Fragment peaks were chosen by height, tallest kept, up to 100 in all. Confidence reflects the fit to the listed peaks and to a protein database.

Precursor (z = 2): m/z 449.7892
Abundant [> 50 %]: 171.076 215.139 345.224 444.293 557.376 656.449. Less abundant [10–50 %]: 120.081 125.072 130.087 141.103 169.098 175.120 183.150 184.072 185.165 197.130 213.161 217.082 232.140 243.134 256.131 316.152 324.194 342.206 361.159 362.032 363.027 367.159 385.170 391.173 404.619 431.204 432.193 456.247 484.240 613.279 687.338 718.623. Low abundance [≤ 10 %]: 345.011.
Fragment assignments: 175.120 is y1 +R, 232.140 is y2 +G, 345.224 is y3 +L, 444.293 is y4 +V, 557.376 is y5 +L, 656.449 is y6 +V, 243.134 is b2 +EL, 342.206 is b3 +V, 324.194 is b3-H2O, 215.139 is a2, 185.165 is int. LV-CO, 213.161 is int. LV
Peptide call: ELVLVLGR
Confidence: confident
Other candidates: n/a
Explained intensity: 48%; Bonds covered: 6 of 7; Protein's organism: Aspergillus oryzae

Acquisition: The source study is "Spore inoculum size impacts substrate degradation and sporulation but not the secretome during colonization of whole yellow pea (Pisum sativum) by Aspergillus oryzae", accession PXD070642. The study covers Lathyrus oleraceus and Aspergillus oryzae RIB40. Conditions of this sample: material: aqueous extract of colonized pea; time: 7 days; medium: whole yellow pea (solid-state fermentation). Digestion was done with trypsin. These spectra were measured on Orbitrap Exploris 480.